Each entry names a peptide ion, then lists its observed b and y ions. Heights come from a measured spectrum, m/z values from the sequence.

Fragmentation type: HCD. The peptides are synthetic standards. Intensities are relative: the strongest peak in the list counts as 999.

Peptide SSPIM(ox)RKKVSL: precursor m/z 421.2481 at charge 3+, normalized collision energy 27
(175.071 150)[b2] (219.134 20)[y2] (439.268 20)[y7++] (495.810 50)[y8++] (544.336 999)[y9++]
(587.852 70)[y10++]

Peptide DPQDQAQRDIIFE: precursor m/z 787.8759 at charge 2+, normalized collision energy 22
(148.060 50)[y1] (213.087 10)[b2] (295.129 999)[y2] (341.146 30)[b3] (408.213 170)[y3]
(456.173 50)[b4] (470.218 10)[b8++] (527.731 250)[b9++] (584.273 699)[b10++] (640.815 679)[b11++]
(655.268 40)[b6] (681.836 20)[y11++] (714.349 330)[b12++] (730.362 50)[y12++] (783.327 30)[b7]
(792.425 50)[y6] (920.484 30)[y7] (939.428 30)[b8] (991.521 40)[y8] (1054.455 50)[b9]
(1119.579 20)[y9] (1167.539 250)[b10] (1234.606 40)[y10] (1280.623 410)[b11]

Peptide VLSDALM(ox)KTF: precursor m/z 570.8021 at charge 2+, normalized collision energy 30
(166.086 230)[y1] (213.160 979)[b2] (267.134 110)[y2] (300.192 80)[b3] (395.229 250)[y3]
(415.219 40)[b4] (464.726 30)[y8++] (486.256 50)[b5] (521.268 40)[y9++] (542.264 210)[y4]
(599.340 40)[b6] (655.348 180)[y5] (726.385 200)[y6] (746.375 40)[b7] (841.412 160)[y7]
(928.444 999)[y8] (975.518 70)[b9] (1041.529 140)[y9]